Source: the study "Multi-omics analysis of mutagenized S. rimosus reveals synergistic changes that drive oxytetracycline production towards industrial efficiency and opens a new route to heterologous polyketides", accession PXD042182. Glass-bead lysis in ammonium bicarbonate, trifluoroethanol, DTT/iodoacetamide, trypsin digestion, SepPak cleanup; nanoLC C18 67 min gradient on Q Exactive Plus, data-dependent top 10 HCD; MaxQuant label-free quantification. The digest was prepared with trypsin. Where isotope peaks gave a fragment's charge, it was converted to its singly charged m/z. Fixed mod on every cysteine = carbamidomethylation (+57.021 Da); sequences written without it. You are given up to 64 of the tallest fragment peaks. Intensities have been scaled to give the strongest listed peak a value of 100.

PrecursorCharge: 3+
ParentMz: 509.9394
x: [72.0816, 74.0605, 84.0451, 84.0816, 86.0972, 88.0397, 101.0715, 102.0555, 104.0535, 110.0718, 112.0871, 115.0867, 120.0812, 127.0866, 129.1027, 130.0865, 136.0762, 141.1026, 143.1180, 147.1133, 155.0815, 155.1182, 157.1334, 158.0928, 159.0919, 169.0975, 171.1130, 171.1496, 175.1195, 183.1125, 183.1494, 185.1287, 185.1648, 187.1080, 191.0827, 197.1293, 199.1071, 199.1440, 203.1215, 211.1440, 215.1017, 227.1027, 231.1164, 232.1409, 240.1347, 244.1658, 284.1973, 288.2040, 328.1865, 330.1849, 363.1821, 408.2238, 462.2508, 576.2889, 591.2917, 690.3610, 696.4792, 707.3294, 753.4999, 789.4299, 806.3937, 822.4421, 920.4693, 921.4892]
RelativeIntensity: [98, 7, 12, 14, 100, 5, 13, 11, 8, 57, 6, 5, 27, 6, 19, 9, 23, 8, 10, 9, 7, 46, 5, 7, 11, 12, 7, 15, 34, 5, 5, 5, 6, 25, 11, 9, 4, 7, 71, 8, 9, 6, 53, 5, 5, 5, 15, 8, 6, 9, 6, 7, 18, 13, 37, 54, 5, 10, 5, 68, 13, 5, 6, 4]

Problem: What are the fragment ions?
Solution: y1 175.1195; y2 232.1409; y3 363.1821; y4 462.2508; y5 591.2917; y6 690.3610; y7 789.4299; y8 920.4693; y1-NH3 158.0928; internal VVE 328.1865; internal VMV 330.1849; imm(V) 72.0816; imm(E-H2O) 84.0451; imm(Q) 101.0715; imm(E) 102.0555; imm(M) 104.0535; imm(H) 110.0718; imm(R-NH3) 112.0871

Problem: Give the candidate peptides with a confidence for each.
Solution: SHQRVMVVEVMGR
Confidence: good, 90%